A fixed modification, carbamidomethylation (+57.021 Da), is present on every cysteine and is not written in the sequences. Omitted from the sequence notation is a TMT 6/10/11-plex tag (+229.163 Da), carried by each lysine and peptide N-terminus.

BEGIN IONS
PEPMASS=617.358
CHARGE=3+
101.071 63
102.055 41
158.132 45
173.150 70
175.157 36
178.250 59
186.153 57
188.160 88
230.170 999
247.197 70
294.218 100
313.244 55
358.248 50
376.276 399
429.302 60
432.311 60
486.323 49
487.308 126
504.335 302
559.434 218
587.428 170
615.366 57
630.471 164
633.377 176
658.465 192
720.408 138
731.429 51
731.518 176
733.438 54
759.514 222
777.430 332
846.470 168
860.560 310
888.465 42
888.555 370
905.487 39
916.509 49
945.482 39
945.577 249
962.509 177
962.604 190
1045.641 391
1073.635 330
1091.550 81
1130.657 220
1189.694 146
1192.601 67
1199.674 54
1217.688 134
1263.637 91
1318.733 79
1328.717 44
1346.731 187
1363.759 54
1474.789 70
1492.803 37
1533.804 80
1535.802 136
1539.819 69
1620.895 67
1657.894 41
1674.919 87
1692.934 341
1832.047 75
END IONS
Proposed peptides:
#1 KATEGQGSEQK (99%)
Modifications: only the fixed ones
Formula: C70[13C]12H139N18[15N]3O26
Theoretical neutral mass: 1849.0514 Da
Intensity explained: 77%
Backbone bonds with an ion: 10 of 10
Protein: Antithrombin-III (SERPINC1, P41361)
Location: 62-72
Fragment assignments: 376.276: y1 | 504.335: y2 | 633.377: y3 | 720.408: y4 | 777.430: y5 | 905.487: y6 | 962.509: y7 | 1091.550: y8 | 1192.601: y9 | 1263.637: y10 | 587.428: b1 | 294.218: b1++ | 658.465: b2 | 759.514: b3 | 888.555: b4 | 945.577: b5 | 1073.635: b6 | 1130.657: b7 | 1217.688: b8 | 1346.731: b9 | 1474.789: b10 | 486.323: y2-H2O | 487.308: y2-NH3 | 615.366: y3-H2O | 888.465: y6-NH3 | 945.482: y7-NH3 | 1199.674: b8-H2O | 1328.717: b9-H2O | 559.434: a1 | 630.471: a2 | 731.518: a3 | 860.560: a4 | 1045.641: a6 | 1189.694: a8 | 1318.733: a9 | 101.071: imm. Q | 102.055: imm. E | 230.170: intact tag

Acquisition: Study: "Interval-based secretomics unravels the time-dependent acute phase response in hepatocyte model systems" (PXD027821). The analysed material came from Homo sapiens. The sample: material: secretome (cell culture supernatant). Digestion of the proteins employed trypsin. Spectra from Q Exactive.